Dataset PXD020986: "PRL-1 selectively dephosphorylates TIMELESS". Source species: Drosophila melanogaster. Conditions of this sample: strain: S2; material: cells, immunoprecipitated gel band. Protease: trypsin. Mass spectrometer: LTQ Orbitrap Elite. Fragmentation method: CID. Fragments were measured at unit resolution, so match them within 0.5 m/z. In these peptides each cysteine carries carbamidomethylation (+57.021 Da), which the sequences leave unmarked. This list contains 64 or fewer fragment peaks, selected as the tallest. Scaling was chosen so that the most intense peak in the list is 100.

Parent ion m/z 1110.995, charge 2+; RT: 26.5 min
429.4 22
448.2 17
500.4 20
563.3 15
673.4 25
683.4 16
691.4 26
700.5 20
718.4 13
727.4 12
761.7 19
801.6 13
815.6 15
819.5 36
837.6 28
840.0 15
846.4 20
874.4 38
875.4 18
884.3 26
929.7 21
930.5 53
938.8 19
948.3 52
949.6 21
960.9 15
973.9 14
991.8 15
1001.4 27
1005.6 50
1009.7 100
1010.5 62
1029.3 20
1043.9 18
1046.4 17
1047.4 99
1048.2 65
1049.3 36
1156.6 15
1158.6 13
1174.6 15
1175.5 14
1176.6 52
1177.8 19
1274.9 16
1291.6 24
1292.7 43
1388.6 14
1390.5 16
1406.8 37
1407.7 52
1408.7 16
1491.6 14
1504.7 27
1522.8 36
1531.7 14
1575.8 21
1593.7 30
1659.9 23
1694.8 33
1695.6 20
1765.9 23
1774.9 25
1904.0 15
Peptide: VLDEATADDDEVEKKDEDGK
Chance of being right: 90%
Elemental formula: C90H145N23O42
Calculated monoisotopic mass: 2219.9917 Da
Backbone bonds with an ion: 11 of 19
Stretches of unproven order: V1-A7, E17-D18, G19-K20
What each peak is: a4 (429.4) | y4 (448.2) | a5 (500.4) | y5 (563.3) | y6-H2O (673.4) | y6 (691.4) | b7 (700.5) | y13 2+ (761.7) | b8 (815.6) | y7 (819.5) | b9 (930.5) | y8 (948.3) | b18 2+ (1009.7) | y9 (1047.4) | b11-H2O (1156.6) | y10-H2O (1158.6) | b11 (1174.6) | b11 M+1 (1175.5) | y10 (1176.6) | y11 (1291.6) | y12-H2O (1388.6) | y12 (1406.8) | y13-NH3 (1504.7) | y14-NH3 (1575.8)